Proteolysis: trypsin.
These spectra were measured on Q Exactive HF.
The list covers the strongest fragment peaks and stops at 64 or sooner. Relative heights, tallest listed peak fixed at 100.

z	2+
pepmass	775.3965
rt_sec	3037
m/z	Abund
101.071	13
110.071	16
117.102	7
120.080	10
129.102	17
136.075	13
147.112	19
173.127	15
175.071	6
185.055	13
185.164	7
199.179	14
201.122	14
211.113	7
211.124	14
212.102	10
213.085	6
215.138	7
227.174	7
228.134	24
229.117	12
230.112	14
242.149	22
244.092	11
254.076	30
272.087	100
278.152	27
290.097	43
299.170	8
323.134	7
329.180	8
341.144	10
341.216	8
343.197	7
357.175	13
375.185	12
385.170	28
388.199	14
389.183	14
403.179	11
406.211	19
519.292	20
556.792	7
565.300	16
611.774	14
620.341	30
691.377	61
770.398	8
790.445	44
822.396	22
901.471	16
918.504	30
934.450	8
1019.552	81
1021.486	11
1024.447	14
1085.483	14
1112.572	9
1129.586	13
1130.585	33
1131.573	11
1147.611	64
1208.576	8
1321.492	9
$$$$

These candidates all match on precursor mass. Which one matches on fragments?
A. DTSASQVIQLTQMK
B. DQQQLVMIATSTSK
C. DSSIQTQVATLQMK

Option C, DSSIQTQVATLQMK.

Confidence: 0.99
Identified fragments:
- Imm-Q, 101.07
- y1-18, 129.10
- y1, 147.11
- int SI-28, 173.13
- a2, 175.07
- b2-18, 185.06
- int SI, 201.12
- int QT-18, 212.10
- int TL, 215.14
- int QV, 228.13
- int QT, 230.11
- int IQ, 242.15
- b3-18, 272.09
- y2, 278.15
- b3, 290.10
- int QVA, 299.17
- int SIQ, 329.18
- int IQT, 343.20
- a4, 375.19
- b4-18, 385.17
- y3-18, 388.20
- y3-17, 389.18
- b4, 403.18
- y3, 406.21
- y4, 519.29
- y10-18^2+, 565.30
- y5, 620.34
- y6, 691.38
- y7, 790.45
- y8-17, 901.47
- y8, 918.50
- y9, 1019.55
- y10-17, 1130.59
- y10, 1147.61